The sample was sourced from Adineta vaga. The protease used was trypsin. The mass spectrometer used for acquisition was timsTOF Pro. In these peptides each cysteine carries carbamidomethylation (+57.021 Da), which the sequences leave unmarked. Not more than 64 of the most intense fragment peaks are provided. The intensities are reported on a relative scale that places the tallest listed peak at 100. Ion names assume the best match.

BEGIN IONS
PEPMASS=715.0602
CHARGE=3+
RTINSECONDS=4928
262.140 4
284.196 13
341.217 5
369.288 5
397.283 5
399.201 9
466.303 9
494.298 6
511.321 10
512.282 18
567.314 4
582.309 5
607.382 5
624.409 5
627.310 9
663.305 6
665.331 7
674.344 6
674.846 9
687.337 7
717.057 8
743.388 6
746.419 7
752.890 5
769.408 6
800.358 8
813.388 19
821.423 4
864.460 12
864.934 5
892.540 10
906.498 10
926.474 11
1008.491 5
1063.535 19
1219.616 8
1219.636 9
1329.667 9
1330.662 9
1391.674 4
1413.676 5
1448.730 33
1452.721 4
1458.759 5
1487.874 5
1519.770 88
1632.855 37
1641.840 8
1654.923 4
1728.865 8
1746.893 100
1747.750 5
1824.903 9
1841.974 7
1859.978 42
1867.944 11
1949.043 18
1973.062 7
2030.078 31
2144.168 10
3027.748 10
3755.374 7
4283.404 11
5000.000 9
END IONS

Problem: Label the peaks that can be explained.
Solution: y15 1746.893, y13 1519.770, y16 1859.978, y14 1632.855, y12 1448.730, y18 2030.078, y6 813.388, y8 1063.535, y4 512.282, b3 284.196, y7 926.474, b5 511.321, y3 399.201, y5 627.310, y11^2 13C 674.846, y11-NH3 1330.662, y11-H2O 1329.667, y10 1219.616, y17 1973.062, y16-H2O 1841.974, y11^2 674.344, b5-NH3 494.298, b6 624.409, a4 369.288, b4 397.283, b6-NH3 607.382, internal LLN 341.217, y2 262.140

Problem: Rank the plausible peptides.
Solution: LGLLNIATQGVHLWDLHDK, firm, 99%

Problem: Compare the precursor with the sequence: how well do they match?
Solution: Theory gives m/z 715.0601; the error is then +0.1 ppm.